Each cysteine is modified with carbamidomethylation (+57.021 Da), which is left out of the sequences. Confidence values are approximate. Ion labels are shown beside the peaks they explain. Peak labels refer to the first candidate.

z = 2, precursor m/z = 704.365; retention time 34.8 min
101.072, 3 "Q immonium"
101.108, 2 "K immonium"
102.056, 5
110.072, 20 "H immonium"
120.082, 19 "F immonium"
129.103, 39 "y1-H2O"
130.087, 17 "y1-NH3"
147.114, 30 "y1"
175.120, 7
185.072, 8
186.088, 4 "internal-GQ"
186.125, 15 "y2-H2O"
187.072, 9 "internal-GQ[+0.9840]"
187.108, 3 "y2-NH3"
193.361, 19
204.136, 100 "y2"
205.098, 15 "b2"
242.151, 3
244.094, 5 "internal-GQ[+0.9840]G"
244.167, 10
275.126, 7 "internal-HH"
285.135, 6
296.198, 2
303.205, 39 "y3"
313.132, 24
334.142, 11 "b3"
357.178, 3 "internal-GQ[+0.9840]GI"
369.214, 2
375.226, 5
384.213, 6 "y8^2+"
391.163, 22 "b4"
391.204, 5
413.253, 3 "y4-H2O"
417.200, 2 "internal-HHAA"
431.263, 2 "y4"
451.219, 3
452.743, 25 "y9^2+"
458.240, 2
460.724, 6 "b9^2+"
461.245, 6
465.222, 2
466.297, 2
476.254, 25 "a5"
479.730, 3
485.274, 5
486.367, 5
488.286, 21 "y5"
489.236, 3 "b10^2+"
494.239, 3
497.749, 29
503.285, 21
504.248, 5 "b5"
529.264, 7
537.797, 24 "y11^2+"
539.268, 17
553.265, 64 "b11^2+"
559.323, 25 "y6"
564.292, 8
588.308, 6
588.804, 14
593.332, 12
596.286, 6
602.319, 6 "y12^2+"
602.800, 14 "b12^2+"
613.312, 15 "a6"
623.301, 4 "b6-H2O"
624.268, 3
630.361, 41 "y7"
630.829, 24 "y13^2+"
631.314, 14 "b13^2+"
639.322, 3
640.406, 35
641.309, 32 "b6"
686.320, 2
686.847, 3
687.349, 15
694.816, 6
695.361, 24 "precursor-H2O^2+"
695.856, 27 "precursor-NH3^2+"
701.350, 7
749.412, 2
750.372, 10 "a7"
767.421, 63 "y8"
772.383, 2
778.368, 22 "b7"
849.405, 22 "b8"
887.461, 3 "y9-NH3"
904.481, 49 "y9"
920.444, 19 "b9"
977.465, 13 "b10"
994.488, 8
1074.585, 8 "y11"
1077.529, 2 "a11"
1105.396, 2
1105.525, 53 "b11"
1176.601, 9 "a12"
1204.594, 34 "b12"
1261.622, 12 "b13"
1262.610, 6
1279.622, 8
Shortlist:
1. FGQ[+0.9840]GIHHAAGQVGK	secure
Modifications: deamidation on Q3
Elemental formula: C62H94N20O18
Bond coverage: 13 of 13
Source protein: Suprabasin (SBSN, Q6UWP8)
Protein positions: 224-237
Neutral mass: 1406.715 Da
Stretches of unproven order: none

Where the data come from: The specimen is from Homo sapiens. Sample details: material: saliva; clinical group: healthy; fraction: 1. Digest: trypsin. Ions fragmented via HCD.